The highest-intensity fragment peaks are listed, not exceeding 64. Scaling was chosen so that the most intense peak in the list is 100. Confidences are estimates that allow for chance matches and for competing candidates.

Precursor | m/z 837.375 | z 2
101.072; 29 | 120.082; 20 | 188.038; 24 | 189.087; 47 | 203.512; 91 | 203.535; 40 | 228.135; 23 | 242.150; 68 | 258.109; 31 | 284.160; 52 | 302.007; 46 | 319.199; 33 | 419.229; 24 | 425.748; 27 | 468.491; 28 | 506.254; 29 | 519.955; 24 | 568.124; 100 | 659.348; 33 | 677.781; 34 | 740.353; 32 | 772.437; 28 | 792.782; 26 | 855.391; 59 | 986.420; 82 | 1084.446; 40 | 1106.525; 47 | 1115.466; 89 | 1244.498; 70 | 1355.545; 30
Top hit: TSLQEEMDSFSGSQK
Match confidence: near certain
Modifications: none
Formula: C68H108N18O29S
Intensity explained: 53%
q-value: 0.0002
From protein: Titin (TTN, Q8WZ42)
Position in protein: 4184-4198
Species: Homo sapiens
Peak assignments: 101.07 is immonium Q, 120.08 is immonium F, 189.09 is b2, 242.15 is internal LQ, 258.11 is internal QE, 284.16 is b3-H2O, 419.23 is y4, 506.25 is y5, 677.78 is y12-H2O++, 740.35 is y7, 855.39 is y8, 986.42 is y9, 1115.47 is y10, 1244.50 is y11, 1355.55 is y12-NH3

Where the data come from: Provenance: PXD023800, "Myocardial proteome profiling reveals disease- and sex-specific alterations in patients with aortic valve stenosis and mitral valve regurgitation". The material is from Homo sapiens. Protease for the digest: trypsin. MS/MS fragmentation: HCD.